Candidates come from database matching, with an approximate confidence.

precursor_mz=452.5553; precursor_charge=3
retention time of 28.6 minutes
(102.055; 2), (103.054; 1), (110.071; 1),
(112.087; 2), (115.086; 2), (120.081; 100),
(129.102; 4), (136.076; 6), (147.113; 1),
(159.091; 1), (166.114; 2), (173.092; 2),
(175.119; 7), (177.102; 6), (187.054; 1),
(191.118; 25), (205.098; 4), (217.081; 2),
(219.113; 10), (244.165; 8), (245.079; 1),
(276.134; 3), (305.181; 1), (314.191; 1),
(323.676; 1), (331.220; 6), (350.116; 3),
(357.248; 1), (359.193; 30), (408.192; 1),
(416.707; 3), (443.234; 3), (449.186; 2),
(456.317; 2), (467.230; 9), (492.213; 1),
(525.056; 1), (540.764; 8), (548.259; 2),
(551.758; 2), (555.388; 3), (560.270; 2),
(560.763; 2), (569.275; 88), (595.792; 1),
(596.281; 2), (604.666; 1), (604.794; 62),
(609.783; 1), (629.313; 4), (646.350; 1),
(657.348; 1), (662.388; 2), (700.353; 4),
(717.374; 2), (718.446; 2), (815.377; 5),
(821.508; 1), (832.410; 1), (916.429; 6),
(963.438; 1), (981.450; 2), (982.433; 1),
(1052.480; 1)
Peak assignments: {"175.119": "y1+", "331.220": "y2+", "166.114": "y2++", "323.676": "y4++", "717.374": "y5+", "359.193": "y5++", "832.410": "y6+", "416.707": "y6++", "467.230": "y7++", "540.764": "y8++", "569.275": "y9++", "604.794": "y10++", "219.113": "b2+", "276.134": "b3+", "314.191": "y2-NH3+", "443.234": "y3-NH3+", "629.313": "y4-NH3+", "700.353": "y5-NH3+", "815.377": "y6-NH3+", "408.192": "y6-NH3++", "916.429": "y7-NH3+", "560.270": "y9-H2O++", "560.763": "y9-NH3++", "595.792": "y10-H2O++", "596.281": "y10-NH3++", "191.118": "a2+", "177.102": "GF-CO internal", "205.098": "GF internal", "217.081": "TD internal", "102.055": "imm E", "112.087": "imm R-NH3", "120.081": "imm F", "159.091": "imm W"}
Best hit: FAGFTDAWERR
Confidence in the match: 99%
Modified residues: none
Precursor mass error: +1.6 ppm
Intensity explained: 87%
Bond coverage: 9 of 10
Source protein: Restriction modification system DNA specificity domain (Amuc_1914, B2UNL1)
Residues: 12-22
Species: Akkermansia muciniphila
Measured neutral mass: 1354.644 Da

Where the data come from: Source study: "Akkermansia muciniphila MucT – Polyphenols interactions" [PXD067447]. The sample material stems from Akkermansia muciniphila ATCC BAA-835. Recorded for this sample: strain: MucT (ATCC BAA-835); material: cells; medium: basal medium; treatment: vehicle control; time: 21 h. Digested with trypsin. Measured on Orbitrap Exploris 480 (HCD).